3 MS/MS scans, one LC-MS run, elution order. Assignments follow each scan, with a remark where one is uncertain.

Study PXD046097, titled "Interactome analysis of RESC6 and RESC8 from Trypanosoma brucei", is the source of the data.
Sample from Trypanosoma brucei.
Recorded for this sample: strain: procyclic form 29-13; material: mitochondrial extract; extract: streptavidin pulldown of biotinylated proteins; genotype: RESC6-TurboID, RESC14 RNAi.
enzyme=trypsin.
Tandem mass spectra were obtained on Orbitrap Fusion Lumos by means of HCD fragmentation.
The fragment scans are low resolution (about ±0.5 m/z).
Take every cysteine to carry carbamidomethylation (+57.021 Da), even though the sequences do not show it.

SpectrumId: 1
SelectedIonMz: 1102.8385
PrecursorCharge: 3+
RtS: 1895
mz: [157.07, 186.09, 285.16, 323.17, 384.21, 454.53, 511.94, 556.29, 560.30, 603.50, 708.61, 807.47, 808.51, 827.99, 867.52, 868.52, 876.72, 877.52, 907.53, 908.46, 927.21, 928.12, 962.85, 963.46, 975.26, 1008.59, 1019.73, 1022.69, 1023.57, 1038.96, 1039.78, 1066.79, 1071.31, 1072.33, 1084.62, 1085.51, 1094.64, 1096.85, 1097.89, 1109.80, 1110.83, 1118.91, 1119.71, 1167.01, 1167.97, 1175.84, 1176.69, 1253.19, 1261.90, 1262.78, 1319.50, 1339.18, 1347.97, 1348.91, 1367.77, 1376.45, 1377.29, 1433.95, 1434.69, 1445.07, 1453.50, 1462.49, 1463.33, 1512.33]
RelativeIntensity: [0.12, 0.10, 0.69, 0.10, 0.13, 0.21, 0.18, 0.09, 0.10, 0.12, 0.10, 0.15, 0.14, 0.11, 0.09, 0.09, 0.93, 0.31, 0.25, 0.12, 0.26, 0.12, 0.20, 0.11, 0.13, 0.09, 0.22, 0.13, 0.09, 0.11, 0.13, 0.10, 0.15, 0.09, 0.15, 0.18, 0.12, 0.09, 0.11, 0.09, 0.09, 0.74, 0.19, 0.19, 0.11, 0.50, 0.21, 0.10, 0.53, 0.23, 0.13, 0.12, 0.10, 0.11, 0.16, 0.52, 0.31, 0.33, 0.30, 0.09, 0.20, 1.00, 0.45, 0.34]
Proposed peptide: VGQVGN(+0.98)GGDGDNPTNATPSETEADDAHGLTRPR
Confidence in the match: very low, 25%
Runners-up: VGQVGNGGDGDN(+0.98)PTNATPSETEADDAHGLTRPR [very low, 20%]; VGQVGNGGDGDNPTN(+0.98)ATPSETEADDAHGLTRPR [very low, 10%]
Same sequence; the site is what is uncertain.
Fragment ions (best match):
- 1462.49: y29²⁺
- 876.72: y16²⁺
- 1118.91: y21²⁺
- 285.16: b3
- 1261.90: y24²⁺
- 1376.45: y27²⁺
- 1175.84: y22²⁺
- 1433.95: y28²⁺
- 927.21: y17²⁺
- 907.53: y8
- 1019.73: y19²⁺
- 454.53: y8²⁺
- 962.85: y18²⁺
- 511.94: y9²⁺
- 1085.51: b23²⁺
- 1071.31: b12
- 1022.69: y9
- 975.26: y29³⁺
- 384.21: b4
- 1319.50: y25²⁺ or y12-H2O
- 157.07: b2
- 908.46: y8 M+1
- 827.99: y15²⁺
- 1347.97: y26²⁺
- 1096.85: precursor-H2O³⁺
- 1072.33: b12 M+1
- 867.52: y16-H2O²⁺
- 556.29: b6
- 1023.57: y9 M+1

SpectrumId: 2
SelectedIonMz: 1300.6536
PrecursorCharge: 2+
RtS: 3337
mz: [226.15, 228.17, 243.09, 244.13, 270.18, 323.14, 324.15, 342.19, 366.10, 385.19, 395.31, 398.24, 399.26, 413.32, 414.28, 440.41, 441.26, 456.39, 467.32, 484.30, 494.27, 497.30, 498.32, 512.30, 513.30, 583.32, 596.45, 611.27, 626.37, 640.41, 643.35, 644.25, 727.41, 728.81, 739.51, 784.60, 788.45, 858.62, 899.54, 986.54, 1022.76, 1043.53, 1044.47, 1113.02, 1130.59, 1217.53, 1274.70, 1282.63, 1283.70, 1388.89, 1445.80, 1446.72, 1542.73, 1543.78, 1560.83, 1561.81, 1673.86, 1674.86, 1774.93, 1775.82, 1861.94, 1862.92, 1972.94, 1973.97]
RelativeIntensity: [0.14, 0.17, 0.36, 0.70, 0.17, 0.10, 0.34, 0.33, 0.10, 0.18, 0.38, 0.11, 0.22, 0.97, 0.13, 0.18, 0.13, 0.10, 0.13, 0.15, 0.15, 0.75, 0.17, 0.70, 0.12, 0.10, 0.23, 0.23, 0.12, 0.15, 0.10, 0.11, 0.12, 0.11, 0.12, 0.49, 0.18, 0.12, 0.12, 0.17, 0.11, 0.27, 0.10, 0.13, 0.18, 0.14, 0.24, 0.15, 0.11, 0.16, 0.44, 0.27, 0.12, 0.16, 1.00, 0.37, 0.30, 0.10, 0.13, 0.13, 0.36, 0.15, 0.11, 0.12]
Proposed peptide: ELVAVVQSTLN(+0.98)GNGSSGSDGMVGPVPK
Confidence in the match: medium, 65%
Runners-up: ELVAVVQSTLNGN(+0.98)GSSGSDGMVGPVPK [very low, 30%]
Same sequence; the site is what is uncertain.
Fragment ions (best match):
- 1560.83: y17
- 413.32: b4
- 497.30: y5
- 512.30: b5
- 244.13: y2
- 784.60: y8
- 1445.80: y16
- 395.31: b4-H2O
- 1561.81: y17 M+1
- 243.09: b2
- 1861.94: y20
- 324.15: b3-H2O
- 342.19: b3
- 1673.86: y18
- 1446.72: y16 M+1
- 1043.53: y11
- 1274.70: y14
- 596.45: y6
- 611.27: b6
- 385.19: a4
- 1130.59: y12
- 440.41: y4
- 498.32: y5 M+1
- 986.54: y10
- 1543.78: y17-NH3
- 1388.89: y15
- 484.30: a5
- 1862.92: y20 M+1
- 494.27: b5-H2O
- 226.15: y2-H2O or b2-NH3
- 1217.53: y13
- 1775.82: y19 M+1
- 1774.93: y19
- 414.28: b4 M+1
- 739.51: b7
- 513.30: b5 M+1
- 899.54: y9
- 1973.97: y21-NH3 M+1
- 727.41: y7
- 1542.73: y17-H2O
- 1022.76: b10-H2O
- 1972.94: y21-NH3
- 583.32: a6
- 1674.86: y18 M+1
- 1044.47: y11 M+1

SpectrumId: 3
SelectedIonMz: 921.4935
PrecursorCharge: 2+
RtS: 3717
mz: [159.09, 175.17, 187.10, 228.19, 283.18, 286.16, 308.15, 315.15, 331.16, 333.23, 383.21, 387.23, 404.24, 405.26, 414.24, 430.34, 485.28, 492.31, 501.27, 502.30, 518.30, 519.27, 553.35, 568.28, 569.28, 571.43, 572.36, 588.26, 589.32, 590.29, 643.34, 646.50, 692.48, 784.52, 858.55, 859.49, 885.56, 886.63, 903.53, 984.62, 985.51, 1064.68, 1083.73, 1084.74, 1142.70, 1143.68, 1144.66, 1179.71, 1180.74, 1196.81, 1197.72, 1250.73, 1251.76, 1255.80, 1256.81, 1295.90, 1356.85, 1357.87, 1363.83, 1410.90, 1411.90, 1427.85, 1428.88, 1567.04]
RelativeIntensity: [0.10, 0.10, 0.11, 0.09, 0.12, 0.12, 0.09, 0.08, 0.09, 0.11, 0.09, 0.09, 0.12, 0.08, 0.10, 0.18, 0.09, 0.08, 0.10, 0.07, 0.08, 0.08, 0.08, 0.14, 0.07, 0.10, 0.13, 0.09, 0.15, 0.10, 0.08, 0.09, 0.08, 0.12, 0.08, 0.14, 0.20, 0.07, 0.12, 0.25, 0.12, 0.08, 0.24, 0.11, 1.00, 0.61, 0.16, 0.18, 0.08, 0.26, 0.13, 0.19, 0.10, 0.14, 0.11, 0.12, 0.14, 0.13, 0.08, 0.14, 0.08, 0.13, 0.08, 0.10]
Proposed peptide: DAVQATLPSVATAADALAR via the M+1 peak
Confidence in the match: high, 99%
Fragment ions:
- 1142.70: y12
- 1143.68: y12 M+1
- 430.34: y4
- 859.49: y9
- 1356.85: y14
- 1255.80: y13
- 568.28: b6-H2O
- 1427.85: y15
- 1357.87: y14 M+1
- 286.16: b3
- 1256.81: y13 M+1
- 187.10: b2
- 175.17: y1
- 414.24: b4
- 159.09: a2
- 228.19: y2-H2O
- 485.28: b5
- 1428.88: y15 M+1